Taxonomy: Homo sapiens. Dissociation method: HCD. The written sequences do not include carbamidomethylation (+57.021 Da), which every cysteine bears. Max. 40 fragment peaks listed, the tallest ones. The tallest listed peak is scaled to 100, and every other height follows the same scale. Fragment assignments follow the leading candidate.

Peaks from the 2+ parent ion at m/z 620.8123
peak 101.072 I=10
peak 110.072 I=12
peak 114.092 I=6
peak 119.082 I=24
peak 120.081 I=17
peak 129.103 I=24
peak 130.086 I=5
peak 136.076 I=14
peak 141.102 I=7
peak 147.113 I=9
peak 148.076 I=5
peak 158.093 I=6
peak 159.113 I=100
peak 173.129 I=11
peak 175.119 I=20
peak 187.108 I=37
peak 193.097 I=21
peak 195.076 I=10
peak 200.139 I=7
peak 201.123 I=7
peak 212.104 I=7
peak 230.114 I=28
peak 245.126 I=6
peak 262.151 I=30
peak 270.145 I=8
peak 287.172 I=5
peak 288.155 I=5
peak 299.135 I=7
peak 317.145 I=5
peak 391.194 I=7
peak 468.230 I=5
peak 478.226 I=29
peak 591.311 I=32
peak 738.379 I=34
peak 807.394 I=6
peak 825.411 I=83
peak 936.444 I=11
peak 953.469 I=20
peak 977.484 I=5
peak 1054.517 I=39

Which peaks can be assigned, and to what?
y1+ (175.119); y2+ (262.151); y3+ (391.194); y4+ (478.226); y5+ (591.311); y6+ (738.379); y7+ (825.411); y8+ (953.469); y9+ (1054.517); b2+ (187.108); b3+ (288.155); y1-NH3+ (158.093); y2-NH3+ (245.126); y7-H2O+ (807.394); y8-NH3+ (936.444); y8-H2O++ (468.230); b3-H2O+ (270.145); a2+ (159.113); internal-VT-CO (173.129); internal-VT (201.123); internal-TQ-H2O (212.104); internal-TQ (230.114); internal-TQS-H2O (299.135); internal-TQS (317.145); Imm-Q (101.072); Imm-F (120.081)

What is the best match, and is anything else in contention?
SVTQSFLSESR [confident, 99%]

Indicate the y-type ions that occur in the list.
y1, y2, y3, y4, y5, y6, y7, y8 and y9.